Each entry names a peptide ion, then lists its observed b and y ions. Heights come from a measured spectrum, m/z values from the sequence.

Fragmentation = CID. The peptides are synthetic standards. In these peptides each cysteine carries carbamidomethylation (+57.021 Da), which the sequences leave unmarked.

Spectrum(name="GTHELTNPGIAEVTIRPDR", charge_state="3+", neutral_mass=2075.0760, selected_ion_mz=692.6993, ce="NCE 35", mz=[296.135, 379.219, 387.199, 425.178, 428.754, 454.217, 493.275, 510.759, 528.793, 538.262, 543.300, 546.278, 585.336, 610.799, 613.846, 639.310, 656.384, 660.333, 662.373, 710.857, 719.394, 753.353, 767.399, 769.918, 826.460, 845.450, 850.405, 856.500, 890.981, 893.976, 907.427, 951.489, 959.511, 985.543, 1020.511], intensity=[8, 2, 3, 17, 8, 2, 3, 5, 3, 18, 3, 2, 3, 5, 5, 8, 8, 27, 47, 3, 32, 9, 3, 94, 100, 2, 2, 3, 98, 2, 5, 12, 6, 3, 2], label=["b3", "y6²⁺", "y3", "b4", "y7²⁺", "b9²⁺", "y8²⁺", "b10²⁺", "y9²⁺", "b5", "y4", "b11²⁺", "y10²⁺", "b12²⁺", "y11²⁺", "b6", "y5", "b13²⁺", "y12²⁺", "b14²⁺", "y13²⁺", "b7", "b15²⁺", "y14²⁺", "y15²⁺", "b16²⁺", "b8", "y7", "y16²⁺", "b17²⁺", "b9", "b18²⁺", "y17²⁺", "y8", "b10"])

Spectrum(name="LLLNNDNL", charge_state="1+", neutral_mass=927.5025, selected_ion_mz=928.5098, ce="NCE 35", mz=[340.259, 361.172, 454.302, 475.215, 568.345, 589.258, 683.372, 702.342, 797.415, 815.426], intensity=[3, 2, 9, 8, 17, 42, 51, 100, 49, 76], label=["b3", "y3", "b4", "y4", "b5", "y5", "b6", "y6", "b7", "y7"])

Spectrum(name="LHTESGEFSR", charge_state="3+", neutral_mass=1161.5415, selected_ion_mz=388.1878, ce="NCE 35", mz=[175.119, 205.113, 251.150, 262.151, 269.635, 284.640, 298.145, 313.151, 341.661, 352.198, 377.672, 409.219, 451.206, 456.707, 481.241, 494.722, 538.262, 568.273, 595.283, 625.294, 754.337], intensity=[6, 31, 2, 23, 6, 5, 9, 7, 6, 3, 100, 85, 17, 1, 6, 2, 9, 10, 2, 7, 13], label=["y1", "y3²⁺", "b2", "y2", "y4²⁺", "b5²⁺", "y5²⁺", "b6²⁺", "y6²⁺", "b3", "b7²⁺", "y3", "b8²⁺", "y8²⁺", "b4", "b9²⁺", "y4", "b5", "y5", "b6", "b7"])

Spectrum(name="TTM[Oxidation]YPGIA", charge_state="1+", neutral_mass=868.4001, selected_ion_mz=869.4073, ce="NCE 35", mz=[350.138, 357.213, 513.201, 520.277, 610.254, 667.312, 780.360], intensity=[3, 33, 20, 14, 2, 12, 100], label=["b3", "y4", "b4", "y5", "b5", "y6", "b7"])

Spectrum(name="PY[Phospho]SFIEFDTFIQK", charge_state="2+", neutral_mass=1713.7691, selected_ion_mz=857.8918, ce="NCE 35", mz=[275.171, 341.090, 388.255, 428.122, 514.258, 535.324, 575.190, 636.372, 644.335, 688.274, 751.398, 809.365, 817.317, 898.467, 964.385, 1027.510, 1079.412, 1140.594, 1180.460, 1287.662, 1327.528, 1374.694, 1440.612, 1568.671, 1617.724], intensity=[7, 19, 7, 22, 3, 12, 45, 62, 15, 49, 32, 43, 72, 63, 25, 100, 34, 36, 8, 17, 12, 28, 18, 16, 2], label=["y2", "b2", "y3", "b3", "y8²⁺", "y4", "b4", "y5", "y10²⁺", "b5", "y6", "y12²⁺", "b6", "y7", "b7", "y8", "b8", "y9", "b9", "y10", "b10", "y11", "b11", "b12", "y12"])

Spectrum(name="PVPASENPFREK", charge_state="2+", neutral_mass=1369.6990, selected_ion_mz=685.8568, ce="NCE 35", mz=[503.751, 539.270, 579.325, 587.796, 637.330, 676.378, 790.421, 1006.495, 1174.585], intensity=[2, 1, 6, 100, 3, 5, 3, 2, 10], label=["y8²⁺", "y9²⁺", "y4", "y10²⁺", "y11²⁺", "y5", "y6", "y8", "y10"])

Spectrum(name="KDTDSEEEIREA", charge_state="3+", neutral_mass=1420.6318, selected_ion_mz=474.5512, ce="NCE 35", mz=[219.098, 244.129, 309.166, 338.643, 345.177, 373.688, 375.199, 403.164, 438.209, 460.204, 467.685, 488.283, 524.227, 547.236, 589.762, 602.278, 617.325, 647.276, 666.799, 676.278, 746.368, 805.321, 934.364], intensity=[6, 9, 10, 15, 3, 23, 69, 69, 8, 18, 3, 100, 39, 14, 2, 70, 68, 4, 53, 58, 21, 25, 19], label=["y2", "b2", "y5²⁺", "b6²⁺", "b3", "y6²⁺", "y3", "b7²⁺", "y7²⁺", "b4", "b8²⁺", "y4", "b9²⁺", "b5", "y10²⁺", "b10²⁺", "y5", "y11²⁺", "b11²⁺", "b6", "y6", "b7", "b8"])